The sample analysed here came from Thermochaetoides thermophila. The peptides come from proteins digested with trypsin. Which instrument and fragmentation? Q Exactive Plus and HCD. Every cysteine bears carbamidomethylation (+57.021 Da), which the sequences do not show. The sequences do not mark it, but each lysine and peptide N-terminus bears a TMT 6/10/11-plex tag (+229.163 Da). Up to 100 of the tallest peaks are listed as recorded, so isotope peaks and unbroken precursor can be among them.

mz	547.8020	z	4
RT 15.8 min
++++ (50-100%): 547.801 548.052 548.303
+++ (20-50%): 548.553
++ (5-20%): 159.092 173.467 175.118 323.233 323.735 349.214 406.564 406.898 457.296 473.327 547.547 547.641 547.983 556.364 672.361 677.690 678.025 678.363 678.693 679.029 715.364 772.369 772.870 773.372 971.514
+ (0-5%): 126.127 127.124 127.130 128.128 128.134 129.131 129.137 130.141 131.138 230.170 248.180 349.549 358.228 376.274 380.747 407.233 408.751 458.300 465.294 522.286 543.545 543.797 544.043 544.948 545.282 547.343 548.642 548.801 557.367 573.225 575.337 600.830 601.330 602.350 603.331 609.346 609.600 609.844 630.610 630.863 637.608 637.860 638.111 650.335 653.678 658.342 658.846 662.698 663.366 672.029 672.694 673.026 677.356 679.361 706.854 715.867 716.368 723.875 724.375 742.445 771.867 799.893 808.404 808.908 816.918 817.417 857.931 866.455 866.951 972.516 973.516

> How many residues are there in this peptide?
The peptide has 15 residues.

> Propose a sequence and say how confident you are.
GAVVWNDGDREDLKR
Assignment confidence: confident, 99%

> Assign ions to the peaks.
126.127 → tag reporter
127.124 → tag reporter
127.130 → tag reporter
128.128 → tag reporter
128.134 → tag reporter
129.131 → tag reporter
129.137 → tag reporter
130.141 → tag reporter
131.138 → tag reporter
159.092 → Imm-W
175.118 → y1
230.170 → intact tag
323.233 → y3++
323.735 → y3++ 13C
349.214 → y6+++
349.549 → y6+++ 13C
358.228 → b2
380.747 → y4++
406.564 → y8+++
406.898 → y8+++ 13C
407.233 → y8+++ 13C2
457.296 → b3
458.300 → b3 13C
543.545 → prec-NH3++++
543.797 → prec-NH3++++ 13C
544.043 → prec-NH3++++ 13C2
544.948 → y11+++
545.282 → y11+++ 13C
547.801 → prec++++
548.052 → prec++++ 13C
548.303 → prec++++ 13C2
548.553 → prec++++ 13C3
556.364 → b4
557.367 → b4 13C
600.830 → y8-NH3++
601.330 → y8-NH3++ 13C
609.346 → y8++
609.844 → y8++ 13C
650.335 → b10++
658.342 → y9-NH3++
658.846 → y9-NH3++ 13C
672.029 → b14+++
672.361 → b14+++ 13C
672.694 → b14+++ 13C2
673.026 → b14+++ 13C3
715.364 → y10-NH3++
715.867 → y10-NH3++ 13C
716.368 → y10-NH3++ 13C2
723.875 → y10++
724.375 → y10++ 13C
742.445 → b5
772.369 → b12++
772.870 → b12++ 13C
773.372 → b12++ 13C2
808.404 → y11-NH3++
808.908 → y11-NH3++ 13C
816.918 → y11++
817.417 → y11++ 13C
857.931 → y12-NH3++
866.455 → y12++
866.951 → y12++ 13C
971.514 → b7
972.516 → b7 13C
973.516 → b7 13C2

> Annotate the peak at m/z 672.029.
The m/z 672.029 peak is b14+++, meaning the first 14 residues (GAVVWNDGDREDLK), charge 3+.

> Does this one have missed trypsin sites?
2 (after R10 and K14).